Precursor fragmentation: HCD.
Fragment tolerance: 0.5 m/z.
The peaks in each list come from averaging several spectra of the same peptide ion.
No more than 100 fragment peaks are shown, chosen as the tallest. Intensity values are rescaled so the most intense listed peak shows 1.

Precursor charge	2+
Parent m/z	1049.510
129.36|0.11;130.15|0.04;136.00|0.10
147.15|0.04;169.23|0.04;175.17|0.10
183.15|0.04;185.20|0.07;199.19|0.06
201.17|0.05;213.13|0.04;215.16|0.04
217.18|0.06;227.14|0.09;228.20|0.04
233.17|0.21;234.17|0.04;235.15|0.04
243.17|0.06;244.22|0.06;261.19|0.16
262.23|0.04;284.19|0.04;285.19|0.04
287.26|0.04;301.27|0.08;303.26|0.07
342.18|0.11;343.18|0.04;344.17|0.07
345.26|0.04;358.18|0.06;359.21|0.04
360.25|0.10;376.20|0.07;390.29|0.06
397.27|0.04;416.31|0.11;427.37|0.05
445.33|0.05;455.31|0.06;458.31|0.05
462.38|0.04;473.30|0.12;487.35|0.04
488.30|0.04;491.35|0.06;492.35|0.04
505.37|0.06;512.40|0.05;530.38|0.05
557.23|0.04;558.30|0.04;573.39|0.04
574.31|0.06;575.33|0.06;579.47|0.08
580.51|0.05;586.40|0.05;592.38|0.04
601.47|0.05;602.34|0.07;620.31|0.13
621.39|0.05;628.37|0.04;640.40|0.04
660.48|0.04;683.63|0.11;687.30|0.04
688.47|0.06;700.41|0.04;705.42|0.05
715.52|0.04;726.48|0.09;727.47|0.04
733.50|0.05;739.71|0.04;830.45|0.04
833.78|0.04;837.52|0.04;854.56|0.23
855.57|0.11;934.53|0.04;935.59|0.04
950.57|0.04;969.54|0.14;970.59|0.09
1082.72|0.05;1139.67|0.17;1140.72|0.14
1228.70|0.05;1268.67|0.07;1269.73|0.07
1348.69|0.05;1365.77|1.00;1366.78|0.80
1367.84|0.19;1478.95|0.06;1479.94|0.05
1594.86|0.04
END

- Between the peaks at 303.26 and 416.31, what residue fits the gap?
  The step is 113.05; leucine or isoleucine (L/I) has residue mass 113.08 and matches it.

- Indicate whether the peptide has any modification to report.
  The answer is no.

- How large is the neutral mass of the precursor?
  Take the m/z, subtract 1.00728, multiply what remains by 2, and you get 2097.005 Da.

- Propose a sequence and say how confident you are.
  FLEDDLPEGLDQFYLQR
Estimated confidence: confident

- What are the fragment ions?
  175.17 = y1, 303.26 = y2, 416.31 = y3, 579.47 = y4, 726.48 = y5, 854.56 = y6, 969.54 = y7, 1082.72 = y8, 1139.67 = y9, 1268.67 = y10, 1365.77 = y11, 683.63 = y11 2+, 1478.95 = y12, 261.19 = b2, 390.29 = b3, 505.37 = b4, 620.31 = b5, 733.50 = b6, 830.45 = b7, 837.52 = y6-NH3, 1348.69 = y11-NH3, 243.17 = b2-H2O, 487.35 = b4-H2O, 602.34 = b5-H2O, 715.52 = b6-H2O, 233.17 = a2, 592.38 = a5, 705.42 = a6, 136.00 = imm(Y), 621.39 = b5 13C, 727.47 = y5 13C, 855.57 = y6 13C, 970.59 = y7 13C, 1140.72 = y9 13C, 1269.73 = y10 13C, 1366.78 = y11 13C, 1479.94 = y12 13C

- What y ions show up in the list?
  y1, y2, y3, y4, y5, y6, y7, y8, y9, y10, y11 and y12.